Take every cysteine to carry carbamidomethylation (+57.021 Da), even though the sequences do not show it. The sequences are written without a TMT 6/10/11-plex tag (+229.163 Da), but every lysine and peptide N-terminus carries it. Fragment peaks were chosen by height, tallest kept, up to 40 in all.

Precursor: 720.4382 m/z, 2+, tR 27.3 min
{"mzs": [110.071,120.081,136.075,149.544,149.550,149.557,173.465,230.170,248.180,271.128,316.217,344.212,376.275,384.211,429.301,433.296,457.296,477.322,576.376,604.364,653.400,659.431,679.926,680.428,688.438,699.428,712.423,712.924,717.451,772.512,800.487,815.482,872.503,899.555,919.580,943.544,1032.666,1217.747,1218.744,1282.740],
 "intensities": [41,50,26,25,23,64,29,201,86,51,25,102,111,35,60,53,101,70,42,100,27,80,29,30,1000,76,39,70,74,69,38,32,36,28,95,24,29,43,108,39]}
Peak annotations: y1 +K (376.275), y2 +T (477.322), b1 +N (344.212), b2 +I (457.296), b3 +F (604.364), b4 +L (717.451), y4-64 (659.431), y5-64 (772.512), y6-64 (919.580), y7-64 (1032.666), b5-64 (800.487), b6-64 (899.555), a1 (316.217), a2 (429.301), precursor-64^2 (688.438), immonium F (120.081), cleaved tag (230.170)
Peptide call: NIFLM[+15.9949]VTK (confidence 99%)
Mods: oxidation on M5
Calculated monoisotopic mass: 1438.8624 Da
Error: -0.4 ppm
Intensity explained: 69%
Source protein: Dehydrogenase FUB6 (CTHT_0049510, G0SBA4)
Protein's organism: Chaetomium thermophilum
Precursor neutral mass: 1438.862 Da

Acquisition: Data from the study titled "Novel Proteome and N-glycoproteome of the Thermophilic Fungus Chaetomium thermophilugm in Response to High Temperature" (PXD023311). The sample is from Thermochaetoides thermophila. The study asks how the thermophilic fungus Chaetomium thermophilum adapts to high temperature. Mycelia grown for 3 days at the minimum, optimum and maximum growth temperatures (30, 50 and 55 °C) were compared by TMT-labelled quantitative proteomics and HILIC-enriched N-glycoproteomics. Proteins were proteolysed with trypsin. Data were collected with HCD fragmentation on Q Exactive Plus.